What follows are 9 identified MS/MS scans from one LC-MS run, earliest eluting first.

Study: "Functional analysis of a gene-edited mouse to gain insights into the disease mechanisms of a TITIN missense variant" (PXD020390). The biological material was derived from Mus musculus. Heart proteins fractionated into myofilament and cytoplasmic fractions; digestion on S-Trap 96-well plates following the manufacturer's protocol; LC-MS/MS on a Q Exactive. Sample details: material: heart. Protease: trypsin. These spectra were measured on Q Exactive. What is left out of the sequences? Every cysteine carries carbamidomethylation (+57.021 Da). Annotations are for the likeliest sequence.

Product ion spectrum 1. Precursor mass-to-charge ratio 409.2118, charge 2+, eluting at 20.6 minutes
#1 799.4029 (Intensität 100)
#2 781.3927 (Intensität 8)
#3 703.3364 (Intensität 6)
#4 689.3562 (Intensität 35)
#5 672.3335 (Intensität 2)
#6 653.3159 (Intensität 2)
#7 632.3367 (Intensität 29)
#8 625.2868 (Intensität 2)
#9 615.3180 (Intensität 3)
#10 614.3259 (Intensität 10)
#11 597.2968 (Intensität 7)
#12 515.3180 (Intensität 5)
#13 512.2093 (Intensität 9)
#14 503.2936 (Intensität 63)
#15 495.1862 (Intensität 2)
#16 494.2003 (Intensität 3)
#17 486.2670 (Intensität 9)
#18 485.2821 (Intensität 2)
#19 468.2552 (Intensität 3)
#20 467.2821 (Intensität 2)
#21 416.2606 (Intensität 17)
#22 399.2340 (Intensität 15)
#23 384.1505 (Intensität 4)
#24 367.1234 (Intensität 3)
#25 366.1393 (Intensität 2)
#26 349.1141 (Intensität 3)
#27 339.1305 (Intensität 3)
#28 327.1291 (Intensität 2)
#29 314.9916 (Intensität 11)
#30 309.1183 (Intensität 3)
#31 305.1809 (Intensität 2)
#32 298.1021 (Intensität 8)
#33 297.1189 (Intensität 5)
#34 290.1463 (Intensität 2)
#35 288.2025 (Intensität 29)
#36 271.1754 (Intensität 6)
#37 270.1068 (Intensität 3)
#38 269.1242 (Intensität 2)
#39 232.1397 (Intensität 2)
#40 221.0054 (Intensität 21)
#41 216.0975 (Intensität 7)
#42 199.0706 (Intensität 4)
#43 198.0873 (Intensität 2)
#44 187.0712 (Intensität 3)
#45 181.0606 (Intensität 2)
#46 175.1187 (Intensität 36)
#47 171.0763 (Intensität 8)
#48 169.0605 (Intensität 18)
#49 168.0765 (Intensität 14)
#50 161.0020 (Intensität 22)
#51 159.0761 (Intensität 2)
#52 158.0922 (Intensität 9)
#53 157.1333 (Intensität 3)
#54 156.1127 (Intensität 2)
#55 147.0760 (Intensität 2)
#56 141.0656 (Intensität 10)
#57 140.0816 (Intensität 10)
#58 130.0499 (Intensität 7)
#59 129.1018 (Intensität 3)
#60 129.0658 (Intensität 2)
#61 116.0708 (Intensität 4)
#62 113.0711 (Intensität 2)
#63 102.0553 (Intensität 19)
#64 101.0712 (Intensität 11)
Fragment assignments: 175.1187 [y1], 288.2025 [y2], 416.2606 [y3], 503.2936 [y4], 632.3367 [y5], 689.3562 [y6], 271.1754 [y2-NH3], 399.2340 [y3-NH3], 485.2821 [y4-H2O], 486.2670 [y4-NH3], 614.3259 [y5-H2O], 672.3335 [y6-NH3], 168.0765 [b2-H2O], 169.0605 [b2-NH3], 297.1189 [b3-H2O], 298.1021 [b3-NH3], 384.1505 [b4-H2O], 512.2093 [b5-H2O], 625.2868 [b6-H2O], 101.0712 [a1], 158.0922 [a2], 159.0761 [int GE-CO], 187.0712 [int GE], 198.0873 [int SQ-H2O], 216.0975 [int SQ], 102.0553 [immonium E]
Peptide candidates:
  QGESQLR, 99%
Elemental formula: C32H56N12O13; Organism: Mus musculus

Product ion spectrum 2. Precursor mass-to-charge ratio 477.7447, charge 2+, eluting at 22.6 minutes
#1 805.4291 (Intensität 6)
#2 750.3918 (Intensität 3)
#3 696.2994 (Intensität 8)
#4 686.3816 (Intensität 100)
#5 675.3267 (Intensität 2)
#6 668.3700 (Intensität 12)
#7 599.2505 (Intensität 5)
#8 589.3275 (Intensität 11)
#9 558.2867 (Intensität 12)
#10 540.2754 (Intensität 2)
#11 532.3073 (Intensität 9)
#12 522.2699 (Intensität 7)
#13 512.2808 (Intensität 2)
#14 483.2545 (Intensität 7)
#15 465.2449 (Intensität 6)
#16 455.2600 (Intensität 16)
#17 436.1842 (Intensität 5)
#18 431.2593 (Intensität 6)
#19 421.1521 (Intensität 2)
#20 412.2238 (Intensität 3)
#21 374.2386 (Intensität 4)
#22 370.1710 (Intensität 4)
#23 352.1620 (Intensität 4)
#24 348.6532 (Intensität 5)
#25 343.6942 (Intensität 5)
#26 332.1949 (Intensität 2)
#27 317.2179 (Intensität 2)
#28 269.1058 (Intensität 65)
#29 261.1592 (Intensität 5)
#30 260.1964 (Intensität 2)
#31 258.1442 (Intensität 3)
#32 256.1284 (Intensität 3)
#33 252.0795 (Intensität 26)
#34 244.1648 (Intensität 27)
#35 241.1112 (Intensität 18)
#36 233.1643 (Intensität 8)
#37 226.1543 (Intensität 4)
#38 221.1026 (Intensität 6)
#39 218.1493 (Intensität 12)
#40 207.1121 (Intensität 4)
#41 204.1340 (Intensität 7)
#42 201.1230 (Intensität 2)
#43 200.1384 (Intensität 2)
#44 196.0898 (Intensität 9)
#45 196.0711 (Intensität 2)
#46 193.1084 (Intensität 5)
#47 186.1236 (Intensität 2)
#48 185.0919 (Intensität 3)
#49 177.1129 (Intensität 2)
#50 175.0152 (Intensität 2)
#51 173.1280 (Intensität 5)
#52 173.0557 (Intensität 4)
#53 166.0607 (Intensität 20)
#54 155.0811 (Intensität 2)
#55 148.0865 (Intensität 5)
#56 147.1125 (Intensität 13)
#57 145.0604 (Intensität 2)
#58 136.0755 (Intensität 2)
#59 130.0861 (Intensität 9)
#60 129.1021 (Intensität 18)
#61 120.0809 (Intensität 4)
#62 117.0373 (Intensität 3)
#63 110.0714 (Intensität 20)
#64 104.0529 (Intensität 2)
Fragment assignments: 147.1125 [y1], 204.1340 [y2], 317.2179 [y3], 374.2386 [y4], 431.2593 [y5], 532.3073 [y6], 589.3275 [y7], 686.3816 [y8], 343.6942 [y8(2+)], 412.2238 [y9(2+)], 269.1058 [b2], 129.1021 [y1-H2O], 130.0861 [y1-NH3], 186.1236 [y2-H2O], 258.1442 [y6-NH3(2+)], 668.3700 [y8-H2O], 805.4291 [y9-H2O], 241.1112 [a2], 155.0811 [int PG], 256.1284 [int PGT], 370.1710 [int PGTGG], 483.2545 [int PGTGGL], 104.0529 [immonium M], 110.0714 [immonium H]
Peptide candidates:
  MHPGTGGLGK, 99%
Elemental formula: C40H67N13O12S; Organism: Mus musculus

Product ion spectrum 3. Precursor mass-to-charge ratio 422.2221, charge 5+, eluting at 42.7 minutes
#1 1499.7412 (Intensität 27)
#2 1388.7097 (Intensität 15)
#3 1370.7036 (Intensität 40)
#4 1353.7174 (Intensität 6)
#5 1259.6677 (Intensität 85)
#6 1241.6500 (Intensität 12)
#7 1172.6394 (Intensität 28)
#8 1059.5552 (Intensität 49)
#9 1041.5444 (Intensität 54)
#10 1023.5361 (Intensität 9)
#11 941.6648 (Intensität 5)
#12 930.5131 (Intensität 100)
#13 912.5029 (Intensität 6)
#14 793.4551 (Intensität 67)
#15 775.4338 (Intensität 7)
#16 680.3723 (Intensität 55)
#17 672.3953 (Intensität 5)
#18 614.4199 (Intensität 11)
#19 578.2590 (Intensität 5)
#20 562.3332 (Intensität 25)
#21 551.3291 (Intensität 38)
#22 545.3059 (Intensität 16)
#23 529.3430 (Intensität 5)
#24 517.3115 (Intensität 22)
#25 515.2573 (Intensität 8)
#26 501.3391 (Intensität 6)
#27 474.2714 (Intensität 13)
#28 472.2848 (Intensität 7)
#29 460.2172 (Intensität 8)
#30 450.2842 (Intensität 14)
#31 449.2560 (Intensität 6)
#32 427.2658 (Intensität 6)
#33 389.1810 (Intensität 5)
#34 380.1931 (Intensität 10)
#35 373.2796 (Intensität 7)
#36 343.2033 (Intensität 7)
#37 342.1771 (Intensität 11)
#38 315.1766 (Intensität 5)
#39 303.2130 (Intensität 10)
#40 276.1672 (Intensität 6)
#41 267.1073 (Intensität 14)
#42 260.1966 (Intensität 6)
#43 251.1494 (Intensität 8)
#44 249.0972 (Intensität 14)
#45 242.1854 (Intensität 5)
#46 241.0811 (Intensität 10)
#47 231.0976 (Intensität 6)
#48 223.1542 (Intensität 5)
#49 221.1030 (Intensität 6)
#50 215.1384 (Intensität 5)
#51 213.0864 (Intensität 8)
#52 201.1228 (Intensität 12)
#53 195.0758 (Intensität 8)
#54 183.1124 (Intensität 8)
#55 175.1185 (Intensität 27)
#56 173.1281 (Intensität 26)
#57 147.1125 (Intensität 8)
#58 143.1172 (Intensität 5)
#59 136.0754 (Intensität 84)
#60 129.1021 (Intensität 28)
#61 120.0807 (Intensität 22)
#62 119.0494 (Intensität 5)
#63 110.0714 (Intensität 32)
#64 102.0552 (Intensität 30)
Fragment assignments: 175.1185 [y1], 303.2130 [y2], 450.2842 [y3], 551.3291 [y4], 276.1672 [y4(2+)], 680.3723 [y5], 793.4551 [y6], 930.5131 [y7], 1059.5552 [y8], 1172.6394 [y9], 1259.6677 [y10], 1388.7097 [y11], 242.1854 [b2], 427.2658 [b4], 912.5029 [y7-H2O], 1041.5444 [y8-H2O], 1241.6500 [y10-H2O], 1370.7036 [y11-H2O], 1499.7412 [y12-H2O], 173.1281 [int SL-CO], 183.1124 [int SL-H2O], 201.1228 [int SL], 213.0864 [int ET-H2O], 223.1542 [int HL-CO], 231.0976 [int ET], 249.0972 [int EH-H2O], 251.1494 [int HL], 267.1073 [int EH], 380.1931 [int LEH], 102.0552 [immonium E], 110.0714 [immonium H], 120.0807 [immonium F], 136.0754 [immonium Y]
Peptide candidates:
  LKNAYEESLEHLETFKR, 99%
Elemental formula: C94H147N25O30

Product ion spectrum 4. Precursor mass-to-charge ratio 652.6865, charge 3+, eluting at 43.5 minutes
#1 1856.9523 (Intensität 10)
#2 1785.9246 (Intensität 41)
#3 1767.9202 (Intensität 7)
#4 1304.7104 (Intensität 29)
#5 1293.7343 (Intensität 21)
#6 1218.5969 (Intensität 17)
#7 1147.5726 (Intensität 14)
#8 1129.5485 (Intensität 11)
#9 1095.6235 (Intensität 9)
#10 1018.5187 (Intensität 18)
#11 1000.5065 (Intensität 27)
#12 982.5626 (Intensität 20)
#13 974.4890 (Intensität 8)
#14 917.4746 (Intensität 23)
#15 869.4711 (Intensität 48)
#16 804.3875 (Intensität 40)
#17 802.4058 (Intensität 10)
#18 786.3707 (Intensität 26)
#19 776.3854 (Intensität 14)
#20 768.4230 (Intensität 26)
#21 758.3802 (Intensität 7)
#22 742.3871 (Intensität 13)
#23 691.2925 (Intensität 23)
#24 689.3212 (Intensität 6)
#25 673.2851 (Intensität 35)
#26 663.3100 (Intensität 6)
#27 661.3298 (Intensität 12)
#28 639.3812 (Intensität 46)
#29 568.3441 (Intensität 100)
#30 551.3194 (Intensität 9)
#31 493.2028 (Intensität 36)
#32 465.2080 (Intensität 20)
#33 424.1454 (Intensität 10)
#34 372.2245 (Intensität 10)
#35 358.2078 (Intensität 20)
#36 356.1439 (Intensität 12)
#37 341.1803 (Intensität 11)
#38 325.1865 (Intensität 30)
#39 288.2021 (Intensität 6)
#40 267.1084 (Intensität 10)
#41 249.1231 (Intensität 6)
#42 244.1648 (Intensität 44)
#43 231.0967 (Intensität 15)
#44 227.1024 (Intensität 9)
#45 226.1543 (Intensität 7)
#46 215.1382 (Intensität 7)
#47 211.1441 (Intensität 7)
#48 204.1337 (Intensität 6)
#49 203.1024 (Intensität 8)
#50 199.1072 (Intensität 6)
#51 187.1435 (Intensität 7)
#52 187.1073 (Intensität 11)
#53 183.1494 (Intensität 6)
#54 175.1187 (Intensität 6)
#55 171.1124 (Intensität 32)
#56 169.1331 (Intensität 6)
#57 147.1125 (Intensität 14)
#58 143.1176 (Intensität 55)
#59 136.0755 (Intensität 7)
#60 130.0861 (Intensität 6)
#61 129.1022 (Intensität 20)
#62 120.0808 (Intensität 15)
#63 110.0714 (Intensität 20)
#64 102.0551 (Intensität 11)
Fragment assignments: 147.1125 [y1], 244.1648 [y2], 358.2078 [y3], 568.3441 [y5], 639.3812 [y6], 768.4230 [y7], 869.4711 [y8], 982.5626 [y9], 1293.7343 [y12], 1785.9246 [y16], 171.1124 [b2], 663.3100 [b6], 974.4890 [b9], 129.1022 [y1-H2O], 130.0861 [y1-NH3], 226.1543 [y2-H2O], 341.1803 [y3-NH3], 551.3194 [y5-NH3], 1767.9202 [y16-H2O], 143.1176 [a2], 183.1494 [int PL-CO], 187.1435 [int TL-CO], 199.1072 [int PT], 203.1024 [int TE-CO], 211.1441 [int PL], 215.1382 [int TL], 227.1024 [int PE], 231.0967 [int TE], 267.1084 [int EH], 325.1865 [int PLN], 356.1439 [int PEE], 465.2080 [int EHPT], 493.2028 [int PEEH], 102.0551 [immonium E], 110.0714 [immonium H]
Peptide candidates:
  VAPEEHPTLLTEAPLNPK, 99%
Elemental formula: C88H142N22O28

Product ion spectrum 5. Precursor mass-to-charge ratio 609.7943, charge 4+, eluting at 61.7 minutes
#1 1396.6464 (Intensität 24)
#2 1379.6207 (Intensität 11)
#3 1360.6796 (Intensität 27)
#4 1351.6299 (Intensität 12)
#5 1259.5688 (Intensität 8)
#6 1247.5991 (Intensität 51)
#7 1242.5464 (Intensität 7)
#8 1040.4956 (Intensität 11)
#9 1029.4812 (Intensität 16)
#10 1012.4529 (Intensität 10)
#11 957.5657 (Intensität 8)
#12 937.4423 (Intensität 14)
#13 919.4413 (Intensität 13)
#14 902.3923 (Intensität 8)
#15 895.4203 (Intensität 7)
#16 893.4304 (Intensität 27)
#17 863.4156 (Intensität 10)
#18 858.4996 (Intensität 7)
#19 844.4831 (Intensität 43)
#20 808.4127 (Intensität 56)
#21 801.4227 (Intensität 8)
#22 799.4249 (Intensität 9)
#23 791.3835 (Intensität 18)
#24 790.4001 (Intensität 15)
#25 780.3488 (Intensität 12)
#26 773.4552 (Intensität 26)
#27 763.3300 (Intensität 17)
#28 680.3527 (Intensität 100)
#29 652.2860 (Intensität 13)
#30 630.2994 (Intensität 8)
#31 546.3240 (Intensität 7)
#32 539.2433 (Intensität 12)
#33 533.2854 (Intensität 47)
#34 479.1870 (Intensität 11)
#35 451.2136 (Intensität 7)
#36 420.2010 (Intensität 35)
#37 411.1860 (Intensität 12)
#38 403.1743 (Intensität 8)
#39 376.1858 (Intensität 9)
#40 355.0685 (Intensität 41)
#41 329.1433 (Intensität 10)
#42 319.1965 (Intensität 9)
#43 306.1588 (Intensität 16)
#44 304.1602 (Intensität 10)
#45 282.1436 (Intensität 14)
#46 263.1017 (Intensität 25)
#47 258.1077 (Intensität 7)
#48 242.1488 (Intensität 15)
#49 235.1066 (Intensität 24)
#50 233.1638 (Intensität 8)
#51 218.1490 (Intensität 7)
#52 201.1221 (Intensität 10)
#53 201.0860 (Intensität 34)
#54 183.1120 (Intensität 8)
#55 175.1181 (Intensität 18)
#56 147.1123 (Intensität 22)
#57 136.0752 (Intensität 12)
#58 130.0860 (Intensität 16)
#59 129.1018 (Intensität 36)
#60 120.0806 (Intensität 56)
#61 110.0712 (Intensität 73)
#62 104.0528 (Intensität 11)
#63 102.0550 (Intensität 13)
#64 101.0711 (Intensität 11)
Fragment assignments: 147.1123 [y1], 218.1490 [y2], 319.1965 [y3], 652.2860 [y6], 780.3488 [y7], 893.4304 [y8], 1040.4956 [y9], 451.2136 [b7(2+)], 1029.4812 [b8], 1259.5688 [b10], 630.2994 [b10(2+)], 1396.6464 [b11], 129.1018 [y1-H2O], 130.0860 [y1-NH3], 201.1221 [y2-NH3], 763.3300 [y7-NH3], 1012.4529 [b8-NH3], 1242.5464 [b10-NH3], 1379.6207 [b11-NH3], 101.0711 [immonium Q], 102.0550 [immonium E], 104.0528 [immonium M], 110.0712 [immonium H], 120.0806 [immonium F]
Peptide candidates:
  KMEFLHDQMVHFLQSMDTAK, 99%
Elemental formula: C107H166N28O31S3; Organism: Mus musculus
Likely co-fragmented peptide: DFLAGGIAAAVSK (2+), giving 263.1017 [b2], 376.1858 [b3], 546.3240 [y6], 844.4831 [y10], 957.5657 [y11]

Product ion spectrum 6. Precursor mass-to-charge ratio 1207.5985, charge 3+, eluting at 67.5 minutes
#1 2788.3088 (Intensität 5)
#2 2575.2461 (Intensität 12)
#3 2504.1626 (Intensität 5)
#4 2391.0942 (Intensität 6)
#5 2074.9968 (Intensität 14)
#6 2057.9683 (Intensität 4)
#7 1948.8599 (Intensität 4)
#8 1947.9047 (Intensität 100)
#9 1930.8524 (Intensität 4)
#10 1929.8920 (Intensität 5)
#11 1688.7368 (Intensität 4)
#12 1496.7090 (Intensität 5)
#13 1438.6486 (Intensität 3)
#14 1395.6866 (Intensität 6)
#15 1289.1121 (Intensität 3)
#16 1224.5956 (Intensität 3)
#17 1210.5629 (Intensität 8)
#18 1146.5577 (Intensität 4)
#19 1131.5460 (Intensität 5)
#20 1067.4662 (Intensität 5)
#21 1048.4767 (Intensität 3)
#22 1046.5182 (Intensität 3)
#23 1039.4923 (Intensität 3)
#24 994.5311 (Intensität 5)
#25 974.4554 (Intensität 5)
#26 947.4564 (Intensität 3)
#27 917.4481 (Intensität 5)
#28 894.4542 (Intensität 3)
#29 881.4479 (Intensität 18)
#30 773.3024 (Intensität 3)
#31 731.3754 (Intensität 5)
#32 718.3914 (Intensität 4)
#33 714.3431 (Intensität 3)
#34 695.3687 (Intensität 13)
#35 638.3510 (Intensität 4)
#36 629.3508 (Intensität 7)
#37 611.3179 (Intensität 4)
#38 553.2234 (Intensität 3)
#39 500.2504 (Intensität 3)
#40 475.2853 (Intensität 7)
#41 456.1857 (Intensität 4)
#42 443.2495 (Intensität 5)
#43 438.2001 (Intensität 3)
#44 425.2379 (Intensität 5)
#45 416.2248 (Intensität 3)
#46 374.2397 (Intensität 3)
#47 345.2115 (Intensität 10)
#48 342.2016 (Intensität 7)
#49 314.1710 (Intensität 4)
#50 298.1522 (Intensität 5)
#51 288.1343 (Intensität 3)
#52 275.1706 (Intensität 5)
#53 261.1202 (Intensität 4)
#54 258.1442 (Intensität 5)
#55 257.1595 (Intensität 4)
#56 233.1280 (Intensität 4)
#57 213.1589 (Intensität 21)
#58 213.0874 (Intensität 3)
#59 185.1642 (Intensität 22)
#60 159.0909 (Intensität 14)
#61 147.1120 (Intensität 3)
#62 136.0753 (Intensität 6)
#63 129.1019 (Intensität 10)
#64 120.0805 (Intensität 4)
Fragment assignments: 147.1120 [y1], 275.1706 [y2], 374.2397 [y3], 475.2853 [y4], 638.3510 [y5], 695.3687 [y6], 881.4479 [y7], 994.5311 [y8], 1395.6866 [y12], 1947.9047 [y17], 974.4554 [y17(2+)], 1131.5460 [y19(2+)], 2391.0942 [y20], 2575.2461 [y22], 1496.7090 [y26(2+)], 213.1589 [b2], 342.2016 [b3], 443.2495 [b4], 947.4564 [b8], 1046.5182 [b9], 129.1019 [y1-H2O], 257.1595 [y2-H2O], 258.1442 [y2-NH3], 1929.8920 [y17-H2O], 1930.8524 [y17-NH3], 2057.9683 [y18-H2O], 425.2379 [b4-H2O], 611.3179 [b5-H2O], 185.1642 [a2], 288.1343 [int TW], 314.1710 [int ALE], 438.2001 [int PPQD], 500.2504 [int ALEW], 553.2234 [int PPQDD], 120.0805 [immonium F], 136.0753 [immonium Y], 159.0909 [immonium W]
Peptide candidates:
  IVETWGFNVALEWKPPQDDGNTEIWGYTVQK, 99%
Elemental formula: C168H242N40O50; Organism: Mus musculus

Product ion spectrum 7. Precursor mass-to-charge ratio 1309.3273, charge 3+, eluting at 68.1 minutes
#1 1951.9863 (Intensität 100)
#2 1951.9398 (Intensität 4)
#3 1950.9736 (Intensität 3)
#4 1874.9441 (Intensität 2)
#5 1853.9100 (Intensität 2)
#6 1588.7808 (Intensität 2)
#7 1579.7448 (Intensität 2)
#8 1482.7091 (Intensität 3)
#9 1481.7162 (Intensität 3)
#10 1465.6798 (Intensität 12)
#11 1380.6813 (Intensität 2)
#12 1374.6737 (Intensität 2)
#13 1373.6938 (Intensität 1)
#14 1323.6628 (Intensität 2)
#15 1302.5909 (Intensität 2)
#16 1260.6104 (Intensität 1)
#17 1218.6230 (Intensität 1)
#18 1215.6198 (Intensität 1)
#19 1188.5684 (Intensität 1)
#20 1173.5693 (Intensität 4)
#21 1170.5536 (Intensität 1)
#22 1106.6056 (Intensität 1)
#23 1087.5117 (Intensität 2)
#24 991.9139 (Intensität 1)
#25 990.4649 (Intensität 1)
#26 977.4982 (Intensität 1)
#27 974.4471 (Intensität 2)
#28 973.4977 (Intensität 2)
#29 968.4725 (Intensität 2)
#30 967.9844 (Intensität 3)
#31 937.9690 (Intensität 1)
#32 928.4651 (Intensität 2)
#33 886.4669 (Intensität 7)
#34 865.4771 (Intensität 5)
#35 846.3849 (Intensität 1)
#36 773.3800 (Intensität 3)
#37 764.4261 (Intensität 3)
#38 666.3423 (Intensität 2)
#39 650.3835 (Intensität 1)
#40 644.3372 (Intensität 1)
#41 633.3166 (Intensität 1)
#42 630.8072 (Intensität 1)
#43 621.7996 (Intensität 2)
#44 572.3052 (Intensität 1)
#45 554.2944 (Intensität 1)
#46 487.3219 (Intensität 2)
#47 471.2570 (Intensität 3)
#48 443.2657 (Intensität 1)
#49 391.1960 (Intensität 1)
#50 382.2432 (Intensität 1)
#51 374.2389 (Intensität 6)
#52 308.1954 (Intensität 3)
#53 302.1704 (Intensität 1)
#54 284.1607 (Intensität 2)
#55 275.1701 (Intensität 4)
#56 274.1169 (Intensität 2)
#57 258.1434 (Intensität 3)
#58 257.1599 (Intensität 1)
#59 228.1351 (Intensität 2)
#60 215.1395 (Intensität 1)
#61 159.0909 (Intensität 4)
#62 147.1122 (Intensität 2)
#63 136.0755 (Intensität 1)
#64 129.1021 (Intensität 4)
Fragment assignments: 147.1122 [y1], 275.1701 [y2], 374.2389 [y3], 487.3219 [y4], 650.3835 [y5], 764.4261 [y6], 865.4771 [y7], 1106.6056 [y9], 1323.6628 [y11], 1380.6813 [y12], 1951.9863 [y17], 382.2432 [b4], 644.3372 [b6], 773.3800 [b7], 886.4669 [b8], 973.4977 [b9], 1173.5693 [b11], 1260.6104 [b12], 630.8072 [b12(2+)], 1373.6938 [b13], 129.1021 [y1-H2O], 257.1599 [y2-H2O], 258.1434 [y2-NH3], 967.9844 [y17-NH3(2+)], 621.7996 [b12-H2O(2+)], 215.1395 [int IT], 228.1351 [int VQ], 274.1169 [int SW], 284.1607 [int SIT-H2O], 302.1704 [int SIT], 308.1954 [int PPL], 391.1960 [int KFD], 471.2570 [int PPLY], 572.3052 [int PPLYT], 136.0755 [immonium Y], 159.0909 [immonium W]
Peptide candidates:
  GPVKFDEISAESITLSWNPPLYTGGCQITNYIVQK, 99%
Elemental formula: C178H273N43O55S; Organism: Mus musculus

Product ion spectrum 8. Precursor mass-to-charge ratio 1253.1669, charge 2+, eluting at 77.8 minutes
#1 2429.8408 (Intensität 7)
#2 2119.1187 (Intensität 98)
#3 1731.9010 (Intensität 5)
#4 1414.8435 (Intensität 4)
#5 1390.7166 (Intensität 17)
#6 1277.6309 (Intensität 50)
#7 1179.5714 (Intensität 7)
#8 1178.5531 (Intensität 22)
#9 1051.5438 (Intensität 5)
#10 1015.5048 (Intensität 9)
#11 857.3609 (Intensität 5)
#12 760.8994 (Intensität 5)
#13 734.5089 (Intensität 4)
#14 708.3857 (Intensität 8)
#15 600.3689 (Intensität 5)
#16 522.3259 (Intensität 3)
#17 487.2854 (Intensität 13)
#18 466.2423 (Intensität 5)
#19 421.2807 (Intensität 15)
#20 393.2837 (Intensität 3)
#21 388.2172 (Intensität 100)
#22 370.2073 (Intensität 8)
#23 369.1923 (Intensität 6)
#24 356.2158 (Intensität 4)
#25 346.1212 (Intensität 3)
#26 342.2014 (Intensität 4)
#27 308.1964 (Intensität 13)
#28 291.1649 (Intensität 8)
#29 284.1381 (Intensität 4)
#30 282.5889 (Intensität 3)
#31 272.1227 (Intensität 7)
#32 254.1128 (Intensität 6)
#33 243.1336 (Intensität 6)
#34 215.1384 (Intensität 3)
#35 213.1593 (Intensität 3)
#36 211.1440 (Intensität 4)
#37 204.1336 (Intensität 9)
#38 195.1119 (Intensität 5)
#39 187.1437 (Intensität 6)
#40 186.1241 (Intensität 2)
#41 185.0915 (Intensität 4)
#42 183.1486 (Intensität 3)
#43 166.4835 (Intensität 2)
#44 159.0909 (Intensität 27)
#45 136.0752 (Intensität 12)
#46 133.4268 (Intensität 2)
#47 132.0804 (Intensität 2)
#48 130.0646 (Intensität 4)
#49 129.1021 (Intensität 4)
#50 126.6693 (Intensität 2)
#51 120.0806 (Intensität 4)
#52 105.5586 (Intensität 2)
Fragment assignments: 204.1336 [y2], 291.1649 [y3], 388.2172 [y4], 487.2854 [y5], 600.3689 [y6], 2119.1187 [y20], 129.1021 [y1-H2O], 186.1241 [y2-H2O], 370.2073 [y4-H2O], 1051.5438 [y20-NH3(2+)], 369.1923 [b3-H2O], 466.2423 [b4-H2O], 183.1486 [int PL-CO], 185.0915 [int PS], 187.1437 [int LT-CO], 195.1119 [int PP], 211.1440 [int PL], 213.1593 [int VL], 215.1384 [int LT], 243.1336 [int LE], 284.1381 [int WP], 308.1964 [int PPL], 342.2014 [int VLE], 356.2158 [int LEL], 421.2807 [int PPLL], 522.3259 [int PPLLT], 136.0752 [immonium Y], 159.0909 [immonium W]
Peptide candidates:
  LSWPPLLTADSGYYVLELVPSGK, 90%
Elemental formula: C119H181N25O34; Organism: Mus musculus

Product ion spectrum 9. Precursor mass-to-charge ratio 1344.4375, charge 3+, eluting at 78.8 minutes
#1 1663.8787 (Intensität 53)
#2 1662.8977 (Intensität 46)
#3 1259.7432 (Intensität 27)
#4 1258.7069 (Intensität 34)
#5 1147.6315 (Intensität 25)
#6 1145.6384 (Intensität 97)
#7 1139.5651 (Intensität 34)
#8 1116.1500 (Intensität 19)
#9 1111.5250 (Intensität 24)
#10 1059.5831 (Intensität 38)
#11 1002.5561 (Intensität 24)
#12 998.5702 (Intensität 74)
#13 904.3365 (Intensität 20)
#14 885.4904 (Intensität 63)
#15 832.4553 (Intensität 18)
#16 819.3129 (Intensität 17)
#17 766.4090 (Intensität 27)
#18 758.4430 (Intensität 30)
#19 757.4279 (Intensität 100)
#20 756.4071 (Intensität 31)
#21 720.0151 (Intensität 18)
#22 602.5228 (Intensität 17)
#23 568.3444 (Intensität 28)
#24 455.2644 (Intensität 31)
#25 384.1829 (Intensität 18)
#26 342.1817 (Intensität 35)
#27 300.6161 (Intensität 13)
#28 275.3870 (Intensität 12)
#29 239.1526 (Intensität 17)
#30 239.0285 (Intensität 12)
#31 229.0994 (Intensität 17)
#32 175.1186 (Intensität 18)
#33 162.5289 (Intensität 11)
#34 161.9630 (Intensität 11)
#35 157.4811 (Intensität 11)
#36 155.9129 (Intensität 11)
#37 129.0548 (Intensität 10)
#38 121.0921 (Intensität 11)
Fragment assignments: 175.1186 [y1], 757.4279 [y7], 885.4904 [y8], 998.5702 [y9], 1145.6384 [y10], 1258.7069 [y11], 756.4071 [b7], 1139.5651 [b11], 1662.8977 [b16], 1002.5561 [b19(2+)], 766.4090 [b15-H2O(2+)], 229.0994 [int PM], 342.1817 [int IPM], 384.1829 [int PQGT], 455.2644 [int LIPM], 568.3444 [int PMLII]
Peptide candidates:
  SSLAHFLPQGTPISLIPMLIIIETISLFIQPMALAVR, 90%
Elemental formula: C189H312N44O48S2